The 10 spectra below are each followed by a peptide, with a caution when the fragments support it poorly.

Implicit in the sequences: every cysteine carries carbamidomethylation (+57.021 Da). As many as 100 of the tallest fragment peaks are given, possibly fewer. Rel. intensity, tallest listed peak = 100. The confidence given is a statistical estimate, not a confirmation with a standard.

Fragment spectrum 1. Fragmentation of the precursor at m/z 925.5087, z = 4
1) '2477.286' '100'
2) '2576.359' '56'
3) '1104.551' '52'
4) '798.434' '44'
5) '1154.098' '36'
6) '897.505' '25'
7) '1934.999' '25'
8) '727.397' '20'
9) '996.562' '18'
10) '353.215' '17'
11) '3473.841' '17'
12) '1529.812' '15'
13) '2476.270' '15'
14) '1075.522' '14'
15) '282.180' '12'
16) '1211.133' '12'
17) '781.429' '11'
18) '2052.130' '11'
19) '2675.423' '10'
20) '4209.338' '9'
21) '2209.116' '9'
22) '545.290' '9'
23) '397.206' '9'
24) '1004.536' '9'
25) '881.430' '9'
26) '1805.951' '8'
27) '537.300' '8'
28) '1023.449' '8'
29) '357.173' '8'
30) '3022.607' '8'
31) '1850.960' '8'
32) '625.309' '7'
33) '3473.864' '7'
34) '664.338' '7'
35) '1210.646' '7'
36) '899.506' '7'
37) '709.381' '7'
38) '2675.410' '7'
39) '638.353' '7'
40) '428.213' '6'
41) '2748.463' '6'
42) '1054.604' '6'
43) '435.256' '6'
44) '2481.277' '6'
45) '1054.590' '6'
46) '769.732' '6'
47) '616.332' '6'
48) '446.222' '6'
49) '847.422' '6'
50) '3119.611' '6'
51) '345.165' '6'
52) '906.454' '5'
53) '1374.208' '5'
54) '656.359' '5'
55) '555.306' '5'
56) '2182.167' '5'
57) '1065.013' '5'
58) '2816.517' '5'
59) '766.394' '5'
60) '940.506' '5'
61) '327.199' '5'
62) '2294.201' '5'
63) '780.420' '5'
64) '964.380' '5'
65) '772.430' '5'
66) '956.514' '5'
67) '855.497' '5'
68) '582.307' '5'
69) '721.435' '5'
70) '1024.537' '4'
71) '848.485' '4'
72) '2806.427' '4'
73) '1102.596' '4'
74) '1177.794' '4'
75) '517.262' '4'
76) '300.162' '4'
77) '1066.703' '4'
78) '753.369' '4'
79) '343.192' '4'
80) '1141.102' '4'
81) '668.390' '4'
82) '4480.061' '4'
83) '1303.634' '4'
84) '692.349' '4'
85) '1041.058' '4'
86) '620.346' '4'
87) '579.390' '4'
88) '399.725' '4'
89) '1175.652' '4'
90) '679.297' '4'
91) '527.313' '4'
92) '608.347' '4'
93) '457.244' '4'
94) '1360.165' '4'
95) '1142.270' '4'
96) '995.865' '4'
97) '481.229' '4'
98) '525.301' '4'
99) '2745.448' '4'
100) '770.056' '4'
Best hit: IIPAIATTTAAVVGLVCLELYKVVQGHQQLDSYK
Chance of being right: 90%
Modified residues: only the fixed ones | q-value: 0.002 | Protein's organism: Mus musculus
Matched peaks: 282.180 internal-IPA, 397.206 y3, 579.390 b6, 625.309 y5, 692.349 y12-18^2, 753.369 y6, 769.732 y19^3, 881.430 y7, 1024.537 y17^2, 1075.522 y9, 1104.551 y18^2, 1154.098 y19^2, 1210.646 y20^2, 1529.812 y13, 1805.951 y15, 1934.999 y16, 2477.286 y21, 2576.359 y22, 2675.423 y23

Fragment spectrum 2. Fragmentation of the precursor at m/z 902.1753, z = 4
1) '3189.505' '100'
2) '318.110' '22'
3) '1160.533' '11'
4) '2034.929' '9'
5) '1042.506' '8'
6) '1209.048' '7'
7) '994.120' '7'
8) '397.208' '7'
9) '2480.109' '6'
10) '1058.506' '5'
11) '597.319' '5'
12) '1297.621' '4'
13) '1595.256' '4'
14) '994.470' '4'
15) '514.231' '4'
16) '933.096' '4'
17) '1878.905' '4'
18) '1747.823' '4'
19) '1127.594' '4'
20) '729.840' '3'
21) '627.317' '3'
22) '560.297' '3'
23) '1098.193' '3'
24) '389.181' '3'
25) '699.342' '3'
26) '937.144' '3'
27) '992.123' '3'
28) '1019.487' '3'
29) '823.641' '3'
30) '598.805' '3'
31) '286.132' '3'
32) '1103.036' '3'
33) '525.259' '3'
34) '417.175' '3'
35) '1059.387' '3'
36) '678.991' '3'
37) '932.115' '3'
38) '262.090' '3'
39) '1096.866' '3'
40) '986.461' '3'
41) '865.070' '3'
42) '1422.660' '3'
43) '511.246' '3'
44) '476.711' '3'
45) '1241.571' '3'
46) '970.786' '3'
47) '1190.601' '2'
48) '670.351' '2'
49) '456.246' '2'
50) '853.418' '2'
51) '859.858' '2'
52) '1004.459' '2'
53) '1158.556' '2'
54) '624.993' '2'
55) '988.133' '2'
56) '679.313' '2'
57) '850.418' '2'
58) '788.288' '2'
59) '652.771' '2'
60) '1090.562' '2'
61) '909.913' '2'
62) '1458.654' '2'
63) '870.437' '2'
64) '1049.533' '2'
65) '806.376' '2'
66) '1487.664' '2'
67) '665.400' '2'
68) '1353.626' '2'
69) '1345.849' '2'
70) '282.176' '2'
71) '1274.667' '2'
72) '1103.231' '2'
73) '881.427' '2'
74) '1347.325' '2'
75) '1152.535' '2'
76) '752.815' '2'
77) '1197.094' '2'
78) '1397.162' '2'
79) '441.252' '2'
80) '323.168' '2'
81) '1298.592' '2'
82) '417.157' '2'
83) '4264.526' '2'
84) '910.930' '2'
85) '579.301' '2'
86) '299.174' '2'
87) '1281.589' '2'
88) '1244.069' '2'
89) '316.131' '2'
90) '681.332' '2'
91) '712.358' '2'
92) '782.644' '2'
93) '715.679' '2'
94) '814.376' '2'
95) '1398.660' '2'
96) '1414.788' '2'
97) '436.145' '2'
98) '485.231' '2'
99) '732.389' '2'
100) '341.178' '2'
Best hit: MGEVPLADSILCDGLTDAFHNYHM[Oxidation]GITAENVAK
Chance of being right: 99%
Modified residues: oxidation on M24 | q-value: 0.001 | Protein's organism: Mus musculus
Matched peaks: 318.110 b3, 397.208 internal-PLAD, 417.175 b4, 514.231 b5, 525.259 y10^2, 560.297 y5, 627.317 b6, 678.991 y18^3, 732.389 y7, 865.070 y23^3, 1049.533 y10, 1096.866 y30^3, 1103.036 y20^2, 1160.533 y21^2, 1353.626 y24^2, 1397.162 y25^2, 1458.654 b14, 1595.256 y29^2, 1747.823 y15, 2034.929 y18, 2480.109 y22, 3189.505 y29

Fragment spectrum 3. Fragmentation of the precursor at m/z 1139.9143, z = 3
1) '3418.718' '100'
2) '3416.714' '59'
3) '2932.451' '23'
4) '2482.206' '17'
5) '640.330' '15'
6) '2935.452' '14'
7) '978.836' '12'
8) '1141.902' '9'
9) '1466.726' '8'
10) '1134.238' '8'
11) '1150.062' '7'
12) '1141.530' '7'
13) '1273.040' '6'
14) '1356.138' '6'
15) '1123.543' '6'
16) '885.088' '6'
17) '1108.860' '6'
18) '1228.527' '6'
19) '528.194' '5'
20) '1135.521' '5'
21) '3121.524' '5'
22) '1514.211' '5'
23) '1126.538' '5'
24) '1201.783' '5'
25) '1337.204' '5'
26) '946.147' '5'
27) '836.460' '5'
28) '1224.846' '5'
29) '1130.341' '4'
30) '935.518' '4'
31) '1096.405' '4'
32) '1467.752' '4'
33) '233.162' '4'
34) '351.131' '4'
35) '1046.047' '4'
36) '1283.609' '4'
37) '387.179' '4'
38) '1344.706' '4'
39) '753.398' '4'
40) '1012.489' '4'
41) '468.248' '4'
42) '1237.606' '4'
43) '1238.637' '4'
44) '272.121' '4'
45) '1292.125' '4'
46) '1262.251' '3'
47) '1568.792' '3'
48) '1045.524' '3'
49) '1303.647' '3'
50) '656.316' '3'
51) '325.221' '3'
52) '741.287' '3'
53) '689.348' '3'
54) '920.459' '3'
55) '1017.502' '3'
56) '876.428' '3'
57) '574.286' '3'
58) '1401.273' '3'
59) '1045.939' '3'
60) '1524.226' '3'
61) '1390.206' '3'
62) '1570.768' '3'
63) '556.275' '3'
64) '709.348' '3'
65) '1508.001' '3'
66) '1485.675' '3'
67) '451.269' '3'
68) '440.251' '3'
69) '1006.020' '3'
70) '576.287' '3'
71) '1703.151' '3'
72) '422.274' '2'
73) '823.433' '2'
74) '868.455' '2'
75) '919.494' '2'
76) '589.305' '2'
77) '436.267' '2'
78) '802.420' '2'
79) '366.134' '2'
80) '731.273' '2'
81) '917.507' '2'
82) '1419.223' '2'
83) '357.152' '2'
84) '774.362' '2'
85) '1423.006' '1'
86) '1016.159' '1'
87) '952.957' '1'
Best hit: LAVSDPGPVVPEFISVGYVDSHPITTYDSVTR
Chance of being right: 60%
Matched peaks: 468.248 b5-18, 640.330 b7, 836.460 b9, 917.507 b10-18, 935.518 b10, 1134.238 parent-17^3, 1238.637 b24^2, 1466.726 y27^2, 1524.226 y28^2, 2932.451 y27

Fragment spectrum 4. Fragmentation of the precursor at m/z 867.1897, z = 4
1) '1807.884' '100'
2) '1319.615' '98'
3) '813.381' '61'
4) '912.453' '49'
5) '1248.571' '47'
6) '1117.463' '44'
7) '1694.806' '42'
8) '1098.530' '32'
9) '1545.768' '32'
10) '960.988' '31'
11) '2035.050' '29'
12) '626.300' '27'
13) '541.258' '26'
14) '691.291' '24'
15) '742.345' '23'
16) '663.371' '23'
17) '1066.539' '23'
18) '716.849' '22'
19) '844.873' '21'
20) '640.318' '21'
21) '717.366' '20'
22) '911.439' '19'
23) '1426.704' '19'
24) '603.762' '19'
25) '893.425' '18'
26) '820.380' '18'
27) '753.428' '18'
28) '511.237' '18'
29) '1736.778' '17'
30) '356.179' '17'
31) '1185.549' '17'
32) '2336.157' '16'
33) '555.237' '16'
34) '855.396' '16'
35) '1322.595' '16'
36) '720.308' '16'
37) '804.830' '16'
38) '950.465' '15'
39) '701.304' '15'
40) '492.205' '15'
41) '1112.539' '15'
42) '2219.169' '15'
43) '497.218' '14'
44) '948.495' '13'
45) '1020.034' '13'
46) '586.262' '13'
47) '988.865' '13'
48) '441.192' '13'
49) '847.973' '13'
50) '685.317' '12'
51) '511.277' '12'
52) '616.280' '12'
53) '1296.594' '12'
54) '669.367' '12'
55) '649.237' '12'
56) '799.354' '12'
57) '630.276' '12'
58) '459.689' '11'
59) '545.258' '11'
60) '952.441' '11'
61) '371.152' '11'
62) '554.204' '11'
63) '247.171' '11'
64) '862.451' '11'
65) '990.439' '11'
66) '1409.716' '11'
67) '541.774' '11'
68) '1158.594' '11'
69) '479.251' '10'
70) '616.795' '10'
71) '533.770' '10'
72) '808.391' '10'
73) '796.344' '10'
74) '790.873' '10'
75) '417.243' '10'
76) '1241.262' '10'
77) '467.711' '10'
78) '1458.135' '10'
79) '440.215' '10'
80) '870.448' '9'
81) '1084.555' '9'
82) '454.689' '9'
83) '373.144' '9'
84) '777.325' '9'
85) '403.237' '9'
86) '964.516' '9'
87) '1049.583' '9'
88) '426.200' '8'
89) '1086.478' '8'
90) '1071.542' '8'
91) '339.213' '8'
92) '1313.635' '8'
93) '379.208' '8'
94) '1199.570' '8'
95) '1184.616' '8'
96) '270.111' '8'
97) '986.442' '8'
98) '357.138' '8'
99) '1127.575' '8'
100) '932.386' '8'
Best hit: IAEQMHSHSINALLIIGGFEGYHGAIMLSEAR
Chance of being right: 90%
Modified residues: none | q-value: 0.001 | Protein's organism: Mus musculus
Matched peaks: 379.208 internal-HGAI, 467.711 b8^2, 511.237 b9^2, 533.770 y10-18^2, 616.280 b11-17^2, 716.849 b13^2, 790.873 y14^2, 960.988 y18^2, 1066.539 y10-18, 1084.555 y10, 1248.571 b11, 1319.615 b12, 1545.768 b14, 1694.806 y16, 1807.884 y17, 2219.169 b21

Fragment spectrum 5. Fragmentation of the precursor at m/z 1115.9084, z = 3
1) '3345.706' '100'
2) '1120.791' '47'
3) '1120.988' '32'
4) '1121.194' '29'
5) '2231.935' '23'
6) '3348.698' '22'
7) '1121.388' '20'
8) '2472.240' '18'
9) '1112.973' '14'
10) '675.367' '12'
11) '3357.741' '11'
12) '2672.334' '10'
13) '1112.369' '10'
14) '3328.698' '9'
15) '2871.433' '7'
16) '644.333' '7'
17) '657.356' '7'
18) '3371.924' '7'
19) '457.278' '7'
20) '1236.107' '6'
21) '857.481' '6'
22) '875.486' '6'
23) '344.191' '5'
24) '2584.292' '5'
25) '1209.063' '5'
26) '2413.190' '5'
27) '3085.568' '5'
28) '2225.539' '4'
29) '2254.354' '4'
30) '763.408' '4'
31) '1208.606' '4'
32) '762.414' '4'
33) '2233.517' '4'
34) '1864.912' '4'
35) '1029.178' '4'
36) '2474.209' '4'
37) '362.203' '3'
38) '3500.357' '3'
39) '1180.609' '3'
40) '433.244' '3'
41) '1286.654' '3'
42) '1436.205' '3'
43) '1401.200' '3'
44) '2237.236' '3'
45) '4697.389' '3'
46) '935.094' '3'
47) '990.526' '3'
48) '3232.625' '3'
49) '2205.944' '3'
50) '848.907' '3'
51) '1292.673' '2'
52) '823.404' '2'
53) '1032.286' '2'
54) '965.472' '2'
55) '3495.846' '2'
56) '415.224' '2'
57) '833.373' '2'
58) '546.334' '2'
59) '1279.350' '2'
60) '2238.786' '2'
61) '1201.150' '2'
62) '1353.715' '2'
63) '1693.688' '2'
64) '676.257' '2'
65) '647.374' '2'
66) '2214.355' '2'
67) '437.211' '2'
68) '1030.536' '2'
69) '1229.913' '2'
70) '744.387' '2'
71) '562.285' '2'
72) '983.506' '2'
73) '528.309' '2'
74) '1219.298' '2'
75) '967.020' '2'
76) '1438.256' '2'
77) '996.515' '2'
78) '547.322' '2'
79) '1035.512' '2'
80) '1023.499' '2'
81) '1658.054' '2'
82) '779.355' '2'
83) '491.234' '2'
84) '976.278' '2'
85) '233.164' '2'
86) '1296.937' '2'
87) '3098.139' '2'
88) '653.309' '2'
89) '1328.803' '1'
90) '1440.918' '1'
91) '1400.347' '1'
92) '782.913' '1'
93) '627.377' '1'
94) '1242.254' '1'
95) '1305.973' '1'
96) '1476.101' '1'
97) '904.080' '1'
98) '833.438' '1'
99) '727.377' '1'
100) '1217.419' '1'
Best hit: LFTLAESLGGYESLAELPAIMTHASVPEKDR
Chance of being right: 90%
Modified residues: none | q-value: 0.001 | Protein's organism: Mus musculus
Matched peaks: 233.164 a2, 344.191 b3-18, 362.203 b3, 457.278 b4-18, 528.309 b5-18, 546.334 b5, 644.333 y5, 647.374 a6, 657.356 b6-18, 675.367 b6, 744.387 b7-18, 762.414 b7, 857.481 b8-18, 875.486 b8, 1236.107 y23^2, 1292.673 y24^2, 1436.205 y27^2, 2584.292 y24, 2871.433 y27, 3085.568 y29, 3232.625 y30, 3345.706 parent

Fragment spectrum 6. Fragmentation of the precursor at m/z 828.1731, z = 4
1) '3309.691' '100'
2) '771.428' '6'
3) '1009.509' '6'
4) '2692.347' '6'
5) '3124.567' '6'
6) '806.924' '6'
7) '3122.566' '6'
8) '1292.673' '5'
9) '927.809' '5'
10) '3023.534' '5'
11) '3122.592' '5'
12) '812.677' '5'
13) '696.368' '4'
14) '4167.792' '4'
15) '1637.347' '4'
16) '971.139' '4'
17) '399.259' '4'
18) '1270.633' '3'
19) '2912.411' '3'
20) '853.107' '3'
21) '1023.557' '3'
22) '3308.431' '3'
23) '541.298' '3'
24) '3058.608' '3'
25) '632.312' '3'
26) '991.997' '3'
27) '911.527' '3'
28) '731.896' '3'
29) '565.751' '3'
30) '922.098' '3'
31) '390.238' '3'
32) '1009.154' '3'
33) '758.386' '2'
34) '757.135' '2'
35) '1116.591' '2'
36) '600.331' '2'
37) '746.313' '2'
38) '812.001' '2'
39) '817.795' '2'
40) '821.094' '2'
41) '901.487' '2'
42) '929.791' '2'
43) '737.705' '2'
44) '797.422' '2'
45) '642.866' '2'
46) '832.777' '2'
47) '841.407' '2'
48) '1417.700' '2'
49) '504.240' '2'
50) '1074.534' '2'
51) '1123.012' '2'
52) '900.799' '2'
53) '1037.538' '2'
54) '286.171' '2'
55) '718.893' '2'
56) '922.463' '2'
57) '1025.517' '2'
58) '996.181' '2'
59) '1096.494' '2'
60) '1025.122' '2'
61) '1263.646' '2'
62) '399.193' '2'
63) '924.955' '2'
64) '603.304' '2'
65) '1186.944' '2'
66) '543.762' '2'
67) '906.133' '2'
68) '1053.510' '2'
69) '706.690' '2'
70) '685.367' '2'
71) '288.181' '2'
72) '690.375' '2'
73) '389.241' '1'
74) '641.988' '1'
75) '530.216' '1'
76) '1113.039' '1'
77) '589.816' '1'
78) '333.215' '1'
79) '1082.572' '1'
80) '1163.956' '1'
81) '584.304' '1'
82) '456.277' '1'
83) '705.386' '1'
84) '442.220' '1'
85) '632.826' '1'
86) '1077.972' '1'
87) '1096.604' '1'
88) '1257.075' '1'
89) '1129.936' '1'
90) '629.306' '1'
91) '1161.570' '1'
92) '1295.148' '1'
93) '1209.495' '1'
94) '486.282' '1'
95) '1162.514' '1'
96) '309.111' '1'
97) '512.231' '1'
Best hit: SVVLMSHLGRPDGIPM[Oxidation]PDKYSLEPVADELK
Chance of being right: 90%
Modified residues: oxidation on M16 | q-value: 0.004 | Protein's organism: Mus musculus
Matched peaks: 286.171 b3, 389.241 y3, 399.259 b4, 442.220 y8-17^2, 696.368 y12^2, 731.896 b14^2, 771.428 y7, 971.139 y26^3, 1009.509 y18^2, 1082.572 y10-18, 1263.646 y11, 1292.673 b12, 3309.691 parent

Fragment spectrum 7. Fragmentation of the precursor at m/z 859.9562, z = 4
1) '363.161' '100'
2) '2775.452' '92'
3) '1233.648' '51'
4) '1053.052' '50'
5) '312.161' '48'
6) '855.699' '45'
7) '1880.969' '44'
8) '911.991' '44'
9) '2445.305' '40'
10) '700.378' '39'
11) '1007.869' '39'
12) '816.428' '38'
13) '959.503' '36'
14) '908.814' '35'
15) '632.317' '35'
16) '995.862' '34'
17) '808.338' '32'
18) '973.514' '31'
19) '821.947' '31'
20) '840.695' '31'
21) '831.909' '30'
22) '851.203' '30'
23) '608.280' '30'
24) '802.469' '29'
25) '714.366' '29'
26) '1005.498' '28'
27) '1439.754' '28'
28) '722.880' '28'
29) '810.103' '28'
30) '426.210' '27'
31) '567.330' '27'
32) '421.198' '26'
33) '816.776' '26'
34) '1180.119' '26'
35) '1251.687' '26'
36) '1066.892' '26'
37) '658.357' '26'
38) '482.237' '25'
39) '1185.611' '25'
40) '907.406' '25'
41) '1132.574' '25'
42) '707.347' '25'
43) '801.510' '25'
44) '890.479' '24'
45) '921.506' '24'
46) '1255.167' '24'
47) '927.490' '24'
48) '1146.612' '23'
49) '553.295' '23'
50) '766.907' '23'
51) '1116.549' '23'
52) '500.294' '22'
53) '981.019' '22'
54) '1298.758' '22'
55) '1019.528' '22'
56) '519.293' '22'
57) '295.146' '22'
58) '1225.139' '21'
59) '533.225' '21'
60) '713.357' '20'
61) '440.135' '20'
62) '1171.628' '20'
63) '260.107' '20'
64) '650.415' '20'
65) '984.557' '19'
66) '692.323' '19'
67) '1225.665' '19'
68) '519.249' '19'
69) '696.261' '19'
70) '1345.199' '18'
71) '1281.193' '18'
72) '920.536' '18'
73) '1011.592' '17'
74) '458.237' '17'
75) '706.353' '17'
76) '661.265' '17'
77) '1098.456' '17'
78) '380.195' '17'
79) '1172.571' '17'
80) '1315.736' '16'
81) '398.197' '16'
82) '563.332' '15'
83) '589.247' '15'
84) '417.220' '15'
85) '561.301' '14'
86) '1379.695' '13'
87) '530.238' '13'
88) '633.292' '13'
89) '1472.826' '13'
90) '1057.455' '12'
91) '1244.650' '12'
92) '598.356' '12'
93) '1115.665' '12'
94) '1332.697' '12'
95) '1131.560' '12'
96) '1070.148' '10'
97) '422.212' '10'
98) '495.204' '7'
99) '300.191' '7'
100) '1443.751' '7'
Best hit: QISSFVSEISDEFKVVVVQAISALCHKYPR
Chance of being right: 90%
Modified residues: only the fixed ones | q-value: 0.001 | Protein's organism: Mus musculus
Matched peaks: 312.161 b3-17, 398.197 b4-18, 563.332 y4, 658.357 y11^2, 700.378 y5, 855.699 parent-17^4, 911.991 y16-17^2, 973.514 y7, 984.557 y17^2, 1007.869 y26^3, 1053.052 b19-17^2, 1131.560 y9, 1171.628 y20-17^2, 1180.119 y20^2, 1244.650 y10, 1379.695 y24-17^2, 1443.751 y12, 2775.452 y24

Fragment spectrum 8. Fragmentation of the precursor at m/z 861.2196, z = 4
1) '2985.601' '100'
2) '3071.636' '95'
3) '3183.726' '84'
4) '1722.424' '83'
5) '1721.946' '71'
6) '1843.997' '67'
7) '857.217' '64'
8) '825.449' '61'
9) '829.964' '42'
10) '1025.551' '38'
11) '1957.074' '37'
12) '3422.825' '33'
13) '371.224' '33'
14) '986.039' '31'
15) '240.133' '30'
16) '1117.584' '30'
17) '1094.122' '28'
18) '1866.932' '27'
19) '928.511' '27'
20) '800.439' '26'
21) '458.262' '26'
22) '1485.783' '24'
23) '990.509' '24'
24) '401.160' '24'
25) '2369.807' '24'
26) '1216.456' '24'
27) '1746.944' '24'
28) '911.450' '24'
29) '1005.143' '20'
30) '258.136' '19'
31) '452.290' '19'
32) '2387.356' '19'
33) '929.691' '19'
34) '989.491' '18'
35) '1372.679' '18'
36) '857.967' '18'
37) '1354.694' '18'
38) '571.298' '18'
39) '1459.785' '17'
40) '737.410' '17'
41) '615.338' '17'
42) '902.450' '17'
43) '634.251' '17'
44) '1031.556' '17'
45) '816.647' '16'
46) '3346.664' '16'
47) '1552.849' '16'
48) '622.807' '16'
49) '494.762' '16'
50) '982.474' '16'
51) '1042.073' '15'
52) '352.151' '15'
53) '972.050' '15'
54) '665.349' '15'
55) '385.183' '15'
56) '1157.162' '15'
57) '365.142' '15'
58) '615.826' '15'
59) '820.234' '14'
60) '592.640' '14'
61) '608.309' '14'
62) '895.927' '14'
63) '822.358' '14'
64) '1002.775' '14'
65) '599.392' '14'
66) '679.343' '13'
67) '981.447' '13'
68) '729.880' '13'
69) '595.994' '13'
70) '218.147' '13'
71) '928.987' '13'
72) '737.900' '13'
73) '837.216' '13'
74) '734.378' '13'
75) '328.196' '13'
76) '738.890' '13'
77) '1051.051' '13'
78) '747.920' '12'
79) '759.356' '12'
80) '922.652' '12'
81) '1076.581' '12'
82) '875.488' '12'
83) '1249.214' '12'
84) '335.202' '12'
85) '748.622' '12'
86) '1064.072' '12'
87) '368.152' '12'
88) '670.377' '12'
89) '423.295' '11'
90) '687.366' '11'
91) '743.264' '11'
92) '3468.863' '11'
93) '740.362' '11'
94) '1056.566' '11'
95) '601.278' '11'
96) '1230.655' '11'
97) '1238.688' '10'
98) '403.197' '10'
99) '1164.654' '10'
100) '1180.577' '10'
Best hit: EKISPSTDSLAKDLIVSALMLIQYHLTQQAK
Chance of being right: 90%
Modified residues: none | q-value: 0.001
Matched peaks: 218.147 y2, 240.133 b2-18, 328.196 y3-18, 371.224 b3, 403.197 internal-SALM, 458.262 b4, 494.762 y8^2, 601.278 internal-PSTDSL, 615.338 y10^2, 670.377 y6-18, 734.378 b14-18^2, 737.410 y12^2, 825.449 y7, 928.511 b18^2, 1042.073 b20-17^2, 1157.162 y20^2, 1249.214 y22^2, 1354.694 b13-18, 1372.679 b13, 1485.783 b14, 1843.997 y16, 1957.074 y17, 3071.636 y28

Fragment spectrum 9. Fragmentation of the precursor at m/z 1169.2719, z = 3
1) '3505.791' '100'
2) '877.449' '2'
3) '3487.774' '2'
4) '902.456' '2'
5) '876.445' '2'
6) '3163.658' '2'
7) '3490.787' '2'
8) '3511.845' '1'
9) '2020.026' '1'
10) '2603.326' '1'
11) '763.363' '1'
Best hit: NLDKEYLPIGGLAEFCKASAELALGENNEVLK
Chance of being right: 60%
Matched peaks: 763.363 b6, 876.445 b7, 902.456 y8, 2020.026 b18, 3163.658 y29, 3505.791 parent

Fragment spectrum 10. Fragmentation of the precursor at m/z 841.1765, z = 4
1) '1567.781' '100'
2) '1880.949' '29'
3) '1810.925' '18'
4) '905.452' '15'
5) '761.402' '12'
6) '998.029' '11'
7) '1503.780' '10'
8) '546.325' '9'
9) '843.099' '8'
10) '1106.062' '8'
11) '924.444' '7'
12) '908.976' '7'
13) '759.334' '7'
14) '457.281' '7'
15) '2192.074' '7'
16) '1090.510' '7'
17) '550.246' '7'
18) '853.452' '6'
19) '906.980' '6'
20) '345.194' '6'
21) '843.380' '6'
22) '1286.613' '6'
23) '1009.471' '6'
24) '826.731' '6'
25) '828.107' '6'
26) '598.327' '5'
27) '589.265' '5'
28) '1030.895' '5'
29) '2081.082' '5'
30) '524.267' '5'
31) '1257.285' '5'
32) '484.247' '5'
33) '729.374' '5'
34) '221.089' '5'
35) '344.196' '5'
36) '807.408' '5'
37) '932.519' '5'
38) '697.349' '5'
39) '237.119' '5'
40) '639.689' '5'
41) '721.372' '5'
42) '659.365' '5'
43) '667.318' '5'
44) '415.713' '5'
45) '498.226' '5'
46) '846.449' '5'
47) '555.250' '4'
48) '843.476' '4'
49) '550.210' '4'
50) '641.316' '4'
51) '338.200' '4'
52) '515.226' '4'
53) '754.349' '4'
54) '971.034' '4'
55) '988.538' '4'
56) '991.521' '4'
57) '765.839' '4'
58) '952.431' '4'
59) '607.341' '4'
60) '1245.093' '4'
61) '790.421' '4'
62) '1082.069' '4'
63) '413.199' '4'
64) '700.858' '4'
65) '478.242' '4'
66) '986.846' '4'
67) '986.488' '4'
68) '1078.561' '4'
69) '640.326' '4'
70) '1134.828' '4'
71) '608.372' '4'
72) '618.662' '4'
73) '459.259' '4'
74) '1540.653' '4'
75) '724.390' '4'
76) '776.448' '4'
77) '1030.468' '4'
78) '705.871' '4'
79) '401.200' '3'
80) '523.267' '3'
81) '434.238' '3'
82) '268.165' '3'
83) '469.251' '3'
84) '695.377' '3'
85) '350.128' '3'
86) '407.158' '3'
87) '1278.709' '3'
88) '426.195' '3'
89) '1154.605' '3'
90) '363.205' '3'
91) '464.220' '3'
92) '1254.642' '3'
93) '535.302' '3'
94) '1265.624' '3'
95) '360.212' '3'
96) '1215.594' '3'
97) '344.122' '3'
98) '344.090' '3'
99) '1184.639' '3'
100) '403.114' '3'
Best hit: LFTLAESLGGYESLAELPAIM[Oxidation]THASVPEKDR
Chance of being right: 60%
Matched peaks: 344.196 b3-18, 363.205 y6-18^2, 401.200 internal-LAES, 407.158 internal-GGYE, 413.199 internal-SVPE, 457.281 b4-18, 523.267 y14^3, 546.325 b5, 667.318 internal-PAIM[Oxidation]TH, 905.452 y16^2, 932.519 b9, 1215.594 y22^2, 1286.613 y11, 1503.780 y14-64, 1567.781 y14, 1880.949 y17, 2081.082 y19, 2192.074 y20-18

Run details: Organism: Mus musculus. The protease used was trypsin. Instrument | timsTOF Pro. The software merged each recognised isotope cluster into one peak at charge 1.